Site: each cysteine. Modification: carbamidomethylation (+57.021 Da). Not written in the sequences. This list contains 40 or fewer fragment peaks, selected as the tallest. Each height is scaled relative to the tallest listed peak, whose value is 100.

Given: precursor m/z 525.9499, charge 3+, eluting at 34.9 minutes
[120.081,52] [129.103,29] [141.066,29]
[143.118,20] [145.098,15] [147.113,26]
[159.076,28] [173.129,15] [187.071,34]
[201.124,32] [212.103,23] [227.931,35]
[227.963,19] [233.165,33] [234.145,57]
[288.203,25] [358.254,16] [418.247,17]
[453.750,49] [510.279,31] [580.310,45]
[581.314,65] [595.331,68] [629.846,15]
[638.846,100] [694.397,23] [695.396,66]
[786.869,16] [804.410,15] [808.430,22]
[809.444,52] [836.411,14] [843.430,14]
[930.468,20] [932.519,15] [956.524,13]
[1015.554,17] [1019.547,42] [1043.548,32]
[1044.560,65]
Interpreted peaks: {"y13²⁺": 638.85, "y12²⁺": 595.33, "y14²⁺": 695.40, "y2": 234.15, "y10": 1019.55, "b2": 187.07, "y10²⁺": 510.28, "y1-H2O": 129.10, "a2": 159.08, "y1": 147.11, "y13-H2O²⁺": 629.85, "y9": 932.52}
Possible identities:
- ADLSGISGGRDLSISK - probable
Mods: none; Molecular formula: C65H114N20O25; Theoretical neutral mass: 1574.8264 Da; Matched intensity: 39%; Bonds covered: 7 of 15; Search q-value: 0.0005; Protein match: Leukocyte elastase inhibitor (SERPINB1, G5BKF2); Residues: 300-315; Precursor neutral mass: 1574.828 Da; Order taken from the database: A1-D2, G5-I6, G8-I14

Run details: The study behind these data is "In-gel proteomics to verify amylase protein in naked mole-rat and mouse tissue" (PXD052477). The study covers Mus musculus and Heterocephalus glaber. Sample conditions: extract: in-gel tryptic digest. The protease here was trypsin. Acquisition details: instrument Orbitrap Exploris 480, fragmentation HCD.